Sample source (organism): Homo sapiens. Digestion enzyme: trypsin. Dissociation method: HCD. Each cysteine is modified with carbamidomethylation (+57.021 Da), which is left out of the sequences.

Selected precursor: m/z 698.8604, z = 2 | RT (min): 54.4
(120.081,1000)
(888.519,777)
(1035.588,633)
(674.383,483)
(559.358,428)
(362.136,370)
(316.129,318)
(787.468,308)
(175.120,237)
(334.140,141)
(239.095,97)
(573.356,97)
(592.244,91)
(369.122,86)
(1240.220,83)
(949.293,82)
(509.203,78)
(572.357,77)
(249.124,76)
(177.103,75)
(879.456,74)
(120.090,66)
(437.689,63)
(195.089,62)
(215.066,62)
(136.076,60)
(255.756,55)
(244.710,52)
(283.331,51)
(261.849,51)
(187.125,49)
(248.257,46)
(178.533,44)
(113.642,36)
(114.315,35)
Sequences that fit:
#1 [Acetyl]-DGFFTLDSALLR (99%)
Chemical formula: C64H97N15O20
Precursor error: +2.0 ppm
Intensity explained: 74%
Bond coverage: 7 of 11
Source protein: Pseudouridylate synthase TRUB2, mitochondrial (TRUB2, O95900)
Neutral mass: 1395.706 Da
Labelled peaks: 120.081 (imm F), 175.120 (y1), 215.066 (b2), 249.124 (internal-FT), 334.140 (a3), 362.136 (b3), 509.203 (b4), 559.358 (y5), 592.244 (b5-H2O), 674.383 (y6), 787.468 (y7), 888.519 (y8), 1035.588 (y9)